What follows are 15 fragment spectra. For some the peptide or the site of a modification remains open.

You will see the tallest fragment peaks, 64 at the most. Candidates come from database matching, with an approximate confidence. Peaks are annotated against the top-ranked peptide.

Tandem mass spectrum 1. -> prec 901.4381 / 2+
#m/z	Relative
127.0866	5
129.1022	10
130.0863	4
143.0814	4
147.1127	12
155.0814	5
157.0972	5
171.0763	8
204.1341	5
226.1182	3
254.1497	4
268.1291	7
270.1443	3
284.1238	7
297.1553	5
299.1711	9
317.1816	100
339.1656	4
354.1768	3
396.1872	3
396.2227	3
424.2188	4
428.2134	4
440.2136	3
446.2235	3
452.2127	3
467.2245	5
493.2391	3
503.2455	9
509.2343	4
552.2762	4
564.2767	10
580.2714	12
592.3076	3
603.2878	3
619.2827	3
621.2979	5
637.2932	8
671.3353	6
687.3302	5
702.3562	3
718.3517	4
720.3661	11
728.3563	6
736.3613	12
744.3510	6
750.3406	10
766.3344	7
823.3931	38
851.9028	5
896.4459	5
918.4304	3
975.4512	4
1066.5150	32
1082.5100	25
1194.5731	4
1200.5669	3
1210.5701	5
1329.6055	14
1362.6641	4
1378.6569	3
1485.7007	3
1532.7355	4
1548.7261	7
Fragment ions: 127.0866 is int GP-28, 129.1022 is a2, 130.0863 is y1-17, 143.0814 is int GP[+15.9949]-28, 147.1127 is y1, 155.0814 is int GP, 157.0972 is b2, 171.0763 is int GP[+15.9949], 204.1341 is y2, 226.1182 is int GPA, 268.1291 is int P[+15.9949]GP, 270.1443 is b3, 284.1238 is int GP[+15.9949]P[+15.9949], 297.1553 is int PAGA, 299.1711 is y3-18, 317.1816 is y3, 339.1656 is int P[+15.9949]GPA, 396.1872 is int P[+15.9949]GPAG, 428.2134 is y4-18, 440.2136 is b5, 446.2235 is y4, 452.2127 is int P[+15.9949]P[+15.9949]GPA, 467.2245 is int P[+15.9949]GPAGA, 493.2391 is int P[+15.9949]GPAGP, 503.2455 is y5, 509.2343 is int P[+15.9949]P[+15.9949]GPAG, 671.3353 is y7, 718.3517 is b9-18, 728.3563 is y8, 736.3613 is b9, 823.3931 is y19^2, 851.9028 is y20^2, 896.4459 is y10, 1066.5150 is y12, 1194.5731 is y14, 1362.6641 is y16, 1485.7007 is b18, 1532.7355 is y18
Best hit: VGP[+15.9949]P[+15.9949]GPAGAP[+15.9949]GPAGPAGEP[+15.9949]GK, probability 20%; else VGPP[+15.9949]GPAGAP[+15.9949]GP[+15.9949]AGPAGEP[+15.9949]GK, probability 20%; else VGPP[+15.9949]GPAGAP[+15.9949]GPAGP[+15.9949]AGEP[+15.9949]GK, probability 20%; else VGPP[+15.9949]GP[+15.9949]AGAP[+15.9949]GPAGPAGEP[+15.9949]GK, probability 5%; else another sequence or form, probability 35%
The doubt is over which residue is modified.

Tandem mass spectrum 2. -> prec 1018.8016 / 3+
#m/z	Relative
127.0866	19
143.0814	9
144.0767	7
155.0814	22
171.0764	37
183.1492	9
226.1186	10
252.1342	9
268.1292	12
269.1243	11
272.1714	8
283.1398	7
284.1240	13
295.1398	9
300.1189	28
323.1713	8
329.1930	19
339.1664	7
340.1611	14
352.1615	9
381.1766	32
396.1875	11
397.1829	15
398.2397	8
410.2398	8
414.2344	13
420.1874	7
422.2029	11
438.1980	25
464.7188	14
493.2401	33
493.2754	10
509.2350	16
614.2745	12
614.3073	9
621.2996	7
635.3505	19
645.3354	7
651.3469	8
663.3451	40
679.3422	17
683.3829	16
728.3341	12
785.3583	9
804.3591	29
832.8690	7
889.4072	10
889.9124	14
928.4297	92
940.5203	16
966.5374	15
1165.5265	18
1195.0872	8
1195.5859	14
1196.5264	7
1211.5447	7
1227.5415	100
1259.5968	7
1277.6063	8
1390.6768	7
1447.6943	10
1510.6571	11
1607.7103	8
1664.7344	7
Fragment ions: 226.1186 is int PGA, 252.1342 is int GPP, 268.1292 is int P[+15.9949]GP, 272.1714 is y2, 283.1398 is int GPQ, 284.1240 is int PGE, 300.1189 is int GEP[+15.9949], 323.1713 is b4-18, 329.1930 is y3, 339.1664 is int PGAP[+15.9949], 340.1611 is int GPQG, 381.1766 is int PPGE, 396.1875 is int P[+15.9949]GPQ, 422.2029 is int P[+15.9949]GPPG, 464.7188 is y10^2, 493.2401 is int P[+15.9949]GPPGA, 614.2745 is y13^2, 614.3073 is y6, 635.3505 is a8, 645.3354 is b8-18, 663.3451 is b8, 804.3591 is y17^2, 832.8690 is y18^2, 928.4297 is y10, 1196.5264 is y25^2, 1227.5415 is y13, 1390.6768 is b15, 1447.6943 is b16, 1510.6571 is y16, 1607.7103 is y17, 1664.7344 is y18
Best hit: GLP[+15.9949]GPPGAP[+15.9949]GPQGFQGPPGEP[+15.9949]GEP[+15.9949]GGSGPMGPR, probability 35%; else GLPGPP[+15.9949]GAP[+15.9949]GPQGFQGPPGEP[+15.9949]GEP[+15.9949]GGSGPMGPR, probability 5%; else another sequence or form, probability 60%
The doubt is over which residue is modified.

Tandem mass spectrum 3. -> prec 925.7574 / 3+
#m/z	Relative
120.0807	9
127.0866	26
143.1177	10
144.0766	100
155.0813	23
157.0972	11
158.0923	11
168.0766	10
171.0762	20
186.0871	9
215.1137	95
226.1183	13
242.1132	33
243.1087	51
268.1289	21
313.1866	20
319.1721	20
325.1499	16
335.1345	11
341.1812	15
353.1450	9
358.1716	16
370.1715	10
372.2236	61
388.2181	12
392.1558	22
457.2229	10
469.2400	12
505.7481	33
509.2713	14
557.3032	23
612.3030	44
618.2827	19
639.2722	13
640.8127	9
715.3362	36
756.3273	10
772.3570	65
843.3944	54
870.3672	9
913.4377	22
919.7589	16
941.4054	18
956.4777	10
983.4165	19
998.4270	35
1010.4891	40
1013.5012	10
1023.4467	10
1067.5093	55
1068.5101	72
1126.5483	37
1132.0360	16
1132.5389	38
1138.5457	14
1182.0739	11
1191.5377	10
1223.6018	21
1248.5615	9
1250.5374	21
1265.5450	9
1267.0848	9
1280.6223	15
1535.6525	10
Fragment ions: -
Best hit: unassigned

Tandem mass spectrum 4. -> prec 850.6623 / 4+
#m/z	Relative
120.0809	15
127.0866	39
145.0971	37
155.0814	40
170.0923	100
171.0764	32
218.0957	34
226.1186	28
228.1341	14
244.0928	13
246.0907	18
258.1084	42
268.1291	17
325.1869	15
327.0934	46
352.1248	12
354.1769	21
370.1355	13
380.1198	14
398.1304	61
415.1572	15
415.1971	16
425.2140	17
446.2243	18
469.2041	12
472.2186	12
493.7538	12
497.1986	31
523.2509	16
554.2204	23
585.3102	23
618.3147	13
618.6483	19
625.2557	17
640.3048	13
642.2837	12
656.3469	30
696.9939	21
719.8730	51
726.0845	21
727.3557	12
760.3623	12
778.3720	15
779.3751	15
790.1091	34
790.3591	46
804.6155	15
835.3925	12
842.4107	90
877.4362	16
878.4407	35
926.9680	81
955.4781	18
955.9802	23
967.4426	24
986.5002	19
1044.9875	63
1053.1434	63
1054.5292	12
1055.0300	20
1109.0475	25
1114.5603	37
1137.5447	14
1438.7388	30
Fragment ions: -
Best hit: no reliable match

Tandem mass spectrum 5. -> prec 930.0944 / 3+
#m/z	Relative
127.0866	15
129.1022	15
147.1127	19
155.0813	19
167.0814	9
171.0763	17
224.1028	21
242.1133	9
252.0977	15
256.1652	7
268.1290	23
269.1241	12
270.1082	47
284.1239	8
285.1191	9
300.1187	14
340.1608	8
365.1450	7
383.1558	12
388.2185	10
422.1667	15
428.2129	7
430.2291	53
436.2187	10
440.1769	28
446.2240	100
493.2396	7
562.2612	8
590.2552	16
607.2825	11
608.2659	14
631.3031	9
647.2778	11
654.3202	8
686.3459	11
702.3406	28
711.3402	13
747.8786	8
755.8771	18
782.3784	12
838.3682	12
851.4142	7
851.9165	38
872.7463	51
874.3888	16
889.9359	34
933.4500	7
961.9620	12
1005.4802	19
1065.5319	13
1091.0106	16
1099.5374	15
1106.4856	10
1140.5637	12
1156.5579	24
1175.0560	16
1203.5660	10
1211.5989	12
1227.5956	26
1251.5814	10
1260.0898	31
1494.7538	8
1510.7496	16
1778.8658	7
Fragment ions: 127.0866 is int GP-28, 129.1022 is y1-18, 147.1127 is y1, 155.0813 is int GP, 171.0763 is int P[+15.9949]G, 242.1133 is a3, 252.0977 is b3-18, 268.1290 is int GPP[+15.9949], 269.1241 is int PGN, 270.1082 is b3, 285.1191 is int GNP[+15.9949], 300.1187 is int P[+15.9949]GE, 340.1608 is int PAGN, 365.1450 is b4-18, 383.1558 is b4, 422.1667 is b5-18, 428.2129 is y4-18, 436.2187 is int PP[+15.9949]GPA, 440.1769 is b5, 446.2240 is y4, 493.2396 is int PP[+15.9949]GPAG, 590.2552 is b7-18, 608.2659 is b7, 631.3031 is y6, 647.2778 is b8-18, 702.3406 is y7, 755.8771 is y16^2, 872.7463 is y29^3, 874.3888 is y9, 889.9359 is y19^2, 933.4500 is y20^2, 961.9620 is y21^2, 1005.4802 is y22^2, 1091.0106 is y24^2, 1099.5374 is y11, 1156.5579 is y12, 1175.0560 is y26^2, 1203.5660 is y27^2, 1227.5956 is y13, 1251.5814 is y28-17^2, 1260.0898 is y28^2, 1510.7496 is y16, 1778.8658 is y19
Best hit: DGPP[+15.9949]GPAGNSGSPGNP[+15.9949]GIAGPKGDAGQP[+15.9949]GEK, probability 45%; else DGPP[+15.9949]GPAGNSGSP[+15.9949]GNPGIAGPKGDAGQP[+15.9949]GEK, probability 30%; else another sequence or form, probability 25%
The doubt is over which residue is modified.

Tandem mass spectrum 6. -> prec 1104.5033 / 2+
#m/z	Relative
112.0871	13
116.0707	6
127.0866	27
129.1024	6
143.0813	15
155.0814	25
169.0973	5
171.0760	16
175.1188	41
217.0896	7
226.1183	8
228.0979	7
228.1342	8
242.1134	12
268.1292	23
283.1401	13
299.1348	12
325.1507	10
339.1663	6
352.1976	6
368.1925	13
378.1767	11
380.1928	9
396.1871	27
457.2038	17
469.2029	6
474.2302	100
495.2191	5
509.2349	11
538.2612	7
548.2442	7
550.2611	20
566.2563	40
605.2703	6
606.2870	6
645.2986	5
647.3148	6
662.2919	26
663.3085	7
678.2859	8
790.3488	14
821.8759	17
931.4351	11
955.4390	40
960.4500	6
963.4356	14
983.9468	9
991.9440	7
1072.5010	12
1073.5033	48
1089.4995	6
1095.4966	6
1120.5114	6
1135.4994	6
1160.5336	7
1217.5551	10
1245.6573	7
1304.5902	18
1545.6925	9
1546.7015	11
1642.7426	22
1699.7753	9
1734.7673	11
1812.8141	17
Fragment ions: 112.0871 is immonium R-17, 127.0866 is int GP-28, 143.0813 is a2, 155.0814 is int GP, 171.0760 is b2, 175.1188 is y1, 226.1183 is int AGP, 242.1134 is b3, 268.1292 is int GPP[+15.9949], 299.1348 is b4, 325.1507 is int GPP[+15.9949]G, 339.1663 is int P[+15.9949]AGP, 368.1925 is a5, 378.1767 is b5-18, 396.1871 is b5, 457.2038 is y4-17, 474.2302 is y4, 509.2349 is b6, 538.2612 is a7, 548.2442 is b7-18, 566.2563 is b7, 605.2703 is y5, 645.2986 is b8-18, 662.2919 is y6, 663.3085 is b8, 790.3488 is y7, 821.8759 is y17^2, 955.4390 is y20^2, 960.4500 is y9, 983.9468 is y21^2, 1073.5033 is y10, 1095.4966 is parent-18^2, 1135.4994 is b14, 1160.5336 is y11, 1217.5551 is y12, 1304.5902 is y13, 1545.6925 is y16, 1546.7015 is b18, 1642.7426 is y17, 1699.7753 is y18, 1734.7673 is b20, 1812.8141 is y19
Best hit: GP[+15.9949]AGPP[+15.9949]GPP[+15.9949]GASGSP[+15.9949]GLQGMP[+15.9949]GER, probability 45%; else GPAGP[+15.9949]P[+15.9949]GPP[+15.9949]GASGSP[+15.9949]GLQGMP[+15.9949]GER, probability 25%; else another sequence or form, probability 30%
The doubt is over which residue is modified.

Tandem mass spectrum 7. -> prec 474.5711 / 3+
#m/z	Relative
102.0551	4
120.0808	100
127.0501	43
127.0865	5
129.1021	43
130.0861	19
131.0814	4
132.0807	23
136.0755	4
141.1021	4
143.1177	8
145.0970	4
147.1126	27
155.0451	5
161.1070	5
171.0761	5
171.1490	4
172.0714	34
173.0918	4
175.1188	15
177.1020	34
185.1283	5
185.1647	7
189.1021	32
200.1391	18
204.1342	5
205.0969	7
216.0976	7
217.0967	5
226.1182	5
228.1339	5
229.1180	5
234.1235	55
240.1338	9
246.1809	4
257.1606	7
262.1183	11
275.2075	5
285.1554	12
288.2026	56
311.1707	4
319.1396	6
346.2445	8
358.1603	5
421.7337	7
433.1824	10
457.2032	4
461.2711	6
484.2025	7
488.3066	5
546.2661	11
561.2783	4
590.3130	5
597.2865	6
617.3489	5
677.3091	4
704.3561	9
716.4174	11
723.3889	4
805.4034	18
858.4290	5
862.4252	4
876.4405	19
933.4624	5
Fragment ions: 102.0551 is immonium E, 120.0808 is immonium F, 129.1021 is y1-18, 130.0861 is y1-17, 147.1126 is y1, 234.1235 is a2, 262.1183 is b2, 275.2075 is y2, 285.1554 is int GNI, 319.1396 is b3, 346.2445 is y3, 433.1824 is b4, 461.2711 is y4, 546.2661 is b5, 590.3130 is y5, 704.3561 is y6, 805.4034 is y7, 858.4290 is y8-18, 876.4405 is y8
Best hit: [+57.0215]-GFGNIATNEDAKK, probability 70%; else another sequence or form, probability 30%

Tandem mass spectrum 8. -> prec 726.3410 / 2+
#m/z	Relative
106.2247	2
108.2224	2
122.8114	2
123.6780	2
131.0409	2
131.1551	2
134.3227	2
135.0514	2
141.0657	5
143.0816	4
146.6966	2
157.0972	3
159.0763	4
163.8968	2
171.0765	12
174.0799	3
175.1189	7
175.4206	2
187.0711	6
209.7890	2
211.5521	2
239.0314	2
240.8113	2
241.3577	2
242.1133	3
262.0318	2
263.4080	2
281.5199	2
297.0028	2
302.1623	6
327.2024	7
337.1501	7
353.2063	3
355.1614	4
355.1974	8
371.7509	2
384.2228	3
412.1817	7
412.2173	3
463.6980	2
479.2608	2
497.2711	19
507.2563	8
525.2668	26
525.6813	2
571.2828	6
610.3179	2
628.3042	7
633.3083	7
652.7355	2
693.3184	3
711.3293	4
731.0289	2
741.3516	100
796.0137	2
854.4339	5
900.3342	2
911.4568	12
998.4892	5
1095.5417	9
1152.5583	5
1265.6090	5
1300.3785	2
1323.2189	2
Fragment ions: 143.0816 is int P[+15.9949]G-28, 159.0763 is a2, 171.0765 is int P[+15.9949]G, 175.1189 is y1, 187.0711 is b2, 242.1133 is int GPS, 355.1614 is int P[+15.9949]GPS, 355.1974 is int PSGL, 412.1817 is int P[+15.9949]GPSG, 525.2668 is int P[+15.9949]GPSGL, 571.2828 is y5, 628.3042 is y6, 633.3083 is y13^2, 693.3184 is b8-18, 711.3293 is b8, 741.3516 is y7, 854.4339 is y8, 911.4568 is y9, 998.4892 is y10, 1095.5417 is y11, 1152.5583 is y12, 1265.6090 is y13
Best hit: GEP[+15.9949]GPSGLP[+15.9949]GPP[+15.9949]GER, probability 70%; else another sequence or form, probability 30%

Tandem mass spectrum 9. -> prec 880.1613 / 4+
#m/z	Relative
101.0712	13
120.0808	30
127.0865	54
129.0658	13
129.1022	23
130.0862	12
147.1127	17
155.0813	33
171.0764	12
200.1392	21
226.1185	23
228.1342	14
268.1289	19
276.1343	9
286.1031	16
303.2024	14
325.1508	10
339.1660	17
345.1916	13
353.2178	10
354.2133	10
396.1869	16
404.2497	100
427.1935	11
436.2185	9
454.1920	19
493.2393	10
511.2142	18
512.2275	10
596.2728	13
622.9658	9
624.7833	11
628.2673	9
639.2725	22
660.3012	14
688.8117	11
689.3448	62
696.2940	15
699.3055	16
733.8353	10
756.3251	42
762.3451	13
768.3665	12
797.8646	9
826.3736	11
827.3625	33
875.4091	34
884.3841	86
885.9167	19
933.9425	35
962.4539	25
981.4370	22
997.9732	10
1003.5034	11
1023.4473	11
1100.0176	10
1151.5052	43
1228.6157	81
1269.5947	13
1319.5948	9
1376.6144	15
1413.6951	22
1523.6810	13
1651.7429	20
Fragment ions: 101.0712 is a2, 120.0808 is immonium F, 127.0865 is int GP-28, 129.0658 is b2, 129.1022 is y1-18, 130.0862 is y1-17, 147.1127 is y1, 155.0813 is int GP, 171.0764 is int P[+15.9949]G, 200.1392 is int AK, 226.1185 is int QP, 268.1289 is int GPP[+15.9949], 276.1343 is int AGF, 286.1031 is int P[+15.9949]GD, 303.2024 is y3, 325.1508 is int GPP[+15.9949]G, 339.1660 is int AGPP[+15.9949], 354.2133 is int PGAK, 396.1869 is int P[+15.9949]GPAG, 404.2497 is y4, 436.2185 is int PP[+15.9949]GPA, 454.1920 is int PP[+15.9949]GAD, 493.2393 is int PP[+15.9949]GPAG, 511.2142 is int PP[+15.9949]GADG, 622.9658 is y20^3, 624.7833 is b14^2, 628.2673 is int P[+15.9949]GDRGE, 660.3012 is b15^2, 688.8117 is b16^2, 689.3448 is y7, 756.3251 is b8, 762.3451 is b17^2, 797.8646 is b18^2, 826.3736 is b19^2, 827.3625 is b9, 875.4091 is y9, 884.3841 is b10, 933.9425 is y20^2, 962.4539 is y21^2, 981.4370 is b11, 997.9732 is y22^2, 1003.5034 is y10, 1100.0176 is y24^2, 1151.5052 is b13, 1228.6157 is y13, 1319.5948 is b15, 1376.6144 is b16, 1413.6951 is y15, 1523.6810 is b17, 1651.7429 is b19
Best hit: GAP[+15.9949]GDRGEAGPP[+15.9949]GPAGFAGPP[+15.9949]GADGQPGAKGEP[+15.9949]GDTGVK, probability 70%; else another sequence or form, probability 30%

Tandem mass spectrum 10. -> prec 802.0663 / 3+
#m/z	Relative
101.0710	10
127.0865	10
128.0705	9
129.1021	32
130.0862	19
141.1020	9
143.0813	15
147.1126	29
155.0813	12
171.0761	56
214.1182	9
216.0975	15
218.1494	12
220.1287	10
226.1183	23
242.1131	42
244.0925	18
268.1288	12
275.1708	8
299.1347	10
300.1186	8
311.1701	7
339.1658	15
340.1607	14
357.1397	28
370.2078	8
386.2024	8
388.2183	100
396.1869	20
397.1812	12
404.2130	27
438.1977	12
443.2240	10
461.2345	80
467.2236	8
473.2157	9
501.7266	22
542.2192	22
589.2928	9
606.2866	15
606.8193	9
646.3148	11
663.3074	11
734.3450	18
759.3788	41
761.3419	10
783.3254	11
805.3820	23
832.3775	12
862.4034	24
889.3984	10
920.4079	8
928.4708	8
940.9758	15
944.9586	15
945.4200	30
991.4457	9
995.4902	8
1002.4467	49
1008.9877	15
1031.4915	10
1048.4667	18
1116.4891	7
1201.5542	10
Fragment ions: 101.0710 is a2, 129.1021 is y1-18, 130.0862 is y1-17, 147.1126 is y1, 214.1182 is a3, 218.1494 is y2, 226.1183 is int GPA, 242.1131 is b3, 268.1288 is int P[+15.9949]GP, 275.1708 is y3, 299.1347 is b4, 300.1186 is int P[+15.9949]GE, 339.1658 is int AP[+15.9949]GP, 370.2078 is y4-18, 386.2024 is int KGSP[+15.9949], 388.2183 is y4, 396.1869 is b5, 467.2236 is b6, 606.8193 is y13^2, 759.3788 is y25^3, 928.4708 is y10, 940.9758 is y20^2, 1008.9877 is b23^2
Best hit: GAP[+15.9949]GPAGPKGSP[+15.9949]GEAGRP[+15.9949]GEAGLP[+15.9949]GAK, probability 30%; else GAP[+15.9949]GPAGP[+15.9949]KGSPGEAGRP[+15.9949]GEAGLP[+15.9949]GAK, probability 5%; else another sequence or form, probability 65%
The doubt is over which residue is modified.

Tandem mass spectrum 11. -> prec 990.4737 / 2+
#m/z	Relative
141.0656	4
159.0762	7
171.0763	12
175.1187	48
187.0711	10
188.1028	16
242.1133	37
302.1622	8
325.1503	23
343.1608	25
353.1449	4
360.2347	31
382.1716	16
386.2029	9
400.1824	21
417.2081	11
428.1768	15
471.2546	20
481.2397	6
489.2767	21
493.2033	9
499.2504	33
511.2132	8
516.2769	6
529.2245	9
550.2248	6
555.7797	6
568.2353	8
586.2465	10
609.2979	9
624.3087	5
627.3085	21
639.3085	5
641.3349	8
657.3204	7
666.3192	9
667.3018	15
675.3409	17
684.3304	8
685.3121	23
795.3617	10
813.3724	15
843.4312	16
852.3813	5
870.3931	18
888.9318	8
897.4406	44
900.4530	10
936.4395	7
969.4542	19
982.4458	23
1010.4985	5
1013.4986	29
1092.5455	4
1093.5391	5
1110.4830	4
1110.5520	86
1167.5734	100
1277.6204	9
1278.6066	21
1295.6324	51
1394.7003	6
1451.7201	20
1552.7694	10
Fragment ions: 159.0762 is a2, 171.0763 is int P[+15.9949]G, 175.1187 is y1, 187.0711 is b2, 242.1133 is int P[+15.9949]GA, 325.1503 is int GPP[+15.9949]G, 343.1608 is int P[+15.9949]GAT, 360.2347 is y3, 386.2029 is int TGVQ, 400.1824 is a5, 428.1768 is b5, 489.2767 is y4, 499.2504 is int P[+15.9949]GATGV, 511.2132 is b6-18, 529.2245 is b6, 555.7797 is y11^2, 568.2353 is b7-18, 586.2465 is b7, 639.3085 is y13-18^2, 657.3204 is a8, 667.3018 is b8-18, 675.3409 is y6, 685.3121 is b8, 795.3617 is b9-18, 813.3724 is b9, 843.4312 is y8, 852.3813 is b10-18, 870.3931 is b10, 888.9318 is y19-17^2, 897.4406 is y19^2, 900.4530 is y9, 1013.4986 is y10, 1092.5455 is y11-18, 1110.5520 is y11, 1167.5734 is y12, 1277.6204 is y13-18, 1278.6066 is y13-17, 1295.6324 is y13, 1394.7003 is y14, 1451.7201 is y15, 1552.7694 is y16
Best hit: GEP[+15.9949]GATGVQGPP[+15.9949]GPAGEEGKR, probability 70%; else another sequence or form, probability 30%

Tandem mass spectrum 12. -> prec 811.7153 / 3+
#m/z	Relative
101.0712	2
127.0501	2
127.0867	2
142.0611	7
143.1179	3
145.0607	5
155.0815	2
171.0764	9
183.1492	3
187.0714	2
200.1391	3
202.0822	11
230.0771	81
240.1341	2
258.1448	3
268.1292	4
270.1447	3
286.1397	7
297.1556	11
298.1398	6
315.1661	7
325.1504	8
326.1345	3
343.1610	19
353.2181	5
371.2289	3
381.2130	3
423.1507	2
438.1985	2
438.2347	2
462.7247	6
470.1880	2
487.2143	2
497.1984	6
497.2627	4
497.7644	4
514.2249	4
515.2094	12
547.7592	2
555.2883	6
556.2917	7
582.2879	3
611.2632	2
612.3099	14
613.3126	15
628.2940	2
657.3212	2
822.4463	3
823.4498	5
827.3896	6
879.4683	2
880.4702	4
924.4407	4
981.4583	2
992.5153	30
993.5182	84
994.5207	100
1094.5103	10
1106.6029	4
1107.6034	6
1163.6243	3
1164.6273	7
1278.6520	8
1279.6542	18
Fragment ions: 101.0712 is immonium Q, 187.0714 is b2, 462.7247 is y10^2, 547.7592 is y12^2, 657.3212 is y7, 827.3896 is y9, 924.4407 is y10, 981.4583 is y11, 1094.5103 is y12
Best hit: GEQGPP[+15.9949]GPTGFQGLP[+15.9949]GPP[+15.9949]GPP[+15.9949]GEGGK, probability 30%; else another sequence or form, probability 70%

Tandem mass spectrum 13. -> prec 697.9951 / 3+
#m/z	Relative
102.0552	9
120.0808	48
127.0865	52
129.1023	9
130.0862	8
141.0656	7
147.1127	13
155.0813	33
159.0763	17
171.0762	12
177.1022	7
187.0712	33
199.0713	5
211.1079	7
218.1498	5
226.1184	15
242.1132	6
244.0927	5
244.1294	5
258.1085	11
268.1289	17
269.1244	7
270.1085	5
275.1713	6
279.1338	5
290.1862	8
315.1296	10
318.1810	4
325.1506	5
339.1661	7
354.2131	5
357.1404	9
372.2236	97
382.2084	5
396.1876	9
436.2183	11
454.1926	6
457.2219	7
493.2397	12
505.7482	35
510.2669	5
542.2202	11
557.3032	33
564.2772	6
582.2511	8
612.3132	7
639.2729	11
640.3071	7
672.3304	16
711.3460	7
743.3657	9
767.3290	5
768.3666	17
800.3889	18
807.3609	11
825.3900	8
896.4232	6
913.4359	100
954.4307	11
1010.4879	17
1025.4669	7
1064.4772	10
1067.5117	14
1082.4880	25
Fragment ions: 102.0552 is immonium E, 120.0808 is immonium F, 127.0865 is int GP-28, 129.1023 is y1-18, 130.0862 is y1-17, 147.1127 is y1, 155.0813 is int GP, 159.0763 is a2, 171.0762 is int P[+15.9949]G, 187.0712 is b2, 211.1079 is int PP[+15.9949], 218.1498 is y2, 226.1184 is int QP, 242.1132 is int P[+15.9949]GA, 244.0927 is int GAD, 258.1085 is b3, 268.1289 is int GPP[+15.9949], 275.1713 is y3, 315.1296 is b4, 325.1506 is int GPP[+15.9949]G, 339.1661 is int AGPP[+15.9949], 354.2131 is y4-18, 357.1404 is int P[+15.9949]GAD, 372.2236 is y4, 396.1876 is int P[+15.9949]GPAG, 436.2183 is int PP[+15.9949]GPA, 454.1926 is int PP[+15.9949]GAD, 457.2219 is y10^2, 493.2397 is int PP[+15.9949]GPAG, 505.7482 is y11^2, 542.2202 is int P[+15.9949]GADGQ, 557.3032 is y6, 582.2511 is b7, 672.3304 is y7, 743.3657 is y8, 800.3889 is y9, 807.3609 is b10, 913.4359 is y10, 954.4307 is b11, 1010.4879 is y11, 1025.4669 is b12, 1064.4772 is b13-18, 1067.5117 is y12, 1082.4880 is b13
Best hit: GEAGPP[+15.9949]GPAGFAGPP[+15.9949]GADGQPGAK, probability 65%; else another sequence or form, probability 35%

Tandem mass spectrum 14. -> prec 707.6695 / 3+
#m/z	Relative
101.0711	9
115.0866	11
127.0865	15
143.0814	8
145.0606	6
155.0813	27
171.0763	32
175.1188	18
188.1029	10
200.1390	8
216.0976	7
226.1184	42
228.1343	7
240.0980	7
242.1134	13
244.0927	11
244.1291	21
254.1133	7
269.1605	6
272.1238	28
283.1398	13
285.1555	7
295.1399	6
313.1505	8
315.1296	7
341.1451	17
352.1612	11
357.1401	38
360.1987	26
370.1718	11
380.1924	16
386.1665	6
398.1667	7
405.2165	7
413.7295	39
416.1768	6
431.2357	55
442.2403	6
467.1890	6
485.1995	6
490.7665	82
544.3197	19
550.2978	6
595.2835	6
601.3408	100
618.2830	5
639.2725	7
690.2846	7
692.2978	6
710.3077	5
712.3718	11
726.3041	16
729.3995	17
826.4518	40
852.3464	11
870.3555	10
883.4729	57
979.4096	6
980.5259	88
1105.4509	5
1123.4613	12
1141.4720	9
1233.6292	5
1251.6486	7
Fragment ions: -
Best hit: unknown

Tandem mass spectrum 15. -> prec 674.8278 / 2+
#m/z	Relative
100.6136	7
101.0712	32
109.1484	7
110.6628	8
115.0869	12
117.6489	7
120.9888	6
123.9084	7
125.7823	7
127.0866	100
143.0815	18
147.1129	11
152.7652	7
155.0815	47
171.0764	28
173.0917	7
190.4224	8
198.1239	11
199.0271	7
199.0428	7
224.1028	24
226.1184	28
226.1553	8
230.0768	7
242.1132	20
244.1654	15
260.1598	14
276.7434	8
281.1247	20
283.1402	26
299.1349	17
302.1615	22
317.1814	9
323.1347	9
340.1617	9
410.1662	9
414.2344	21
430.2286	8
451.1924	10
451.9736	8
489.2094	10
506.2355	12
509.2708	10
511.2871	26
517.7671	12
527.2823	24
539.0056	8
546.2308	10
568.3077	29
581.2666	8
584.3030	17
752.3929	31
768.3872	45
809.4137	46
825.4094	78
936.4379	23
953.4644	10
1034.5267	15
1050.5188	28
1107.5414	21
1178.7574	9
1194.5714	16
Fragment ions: 101.0712 is immonium Q, 127.0866 is a2, 143.0815 is int P[+15.9949]G-28, 147.1129 is y1, 155.0815 is b2, 171.0764 is int P[+15.9949]G, 198.1239 is int PQ-28, 224.1028 is b3-18, 226.1184 is int PQ, 242.1132 is b3, 260.1598 is y2, 281.1247 is b4-18, 283.1402 is int GPQ, 299.1349 is b4, 317.1814 is y3, 340.1617 is int GPQG, 430.2286 is y4, 506.2355 is b6-18, 527.2823 is y5, 581.2666 is b7, 584.3030 is y6, 768.3872 is y8, 825.4094 is y9, 936.4379 is y10-17, 953.4644 is y10, 1050.5188 is y11, 1107.5414 is y12, 1194.5714 is y13
Best hit: GPSGPQGPSGPP[+15.9949]GP[+15.9949]K, probability 35%; else GPSGPQGPSGP[+15.9949]P[+15.9949]GPK, probability 30%; else GPSGPQGP[+15.9949]SGPP[+15.9949]GPK, probability 5%; else another sequence or form, probability 30%
The doubt is over which residue is modified.

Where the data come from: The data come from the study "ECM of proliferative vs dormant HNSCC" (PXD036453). Species in the dataset: Homo sapiens and Mus musculus. Digestion was done with trypsin. The instrument in this experiment was LTQ Orbitrap Velos.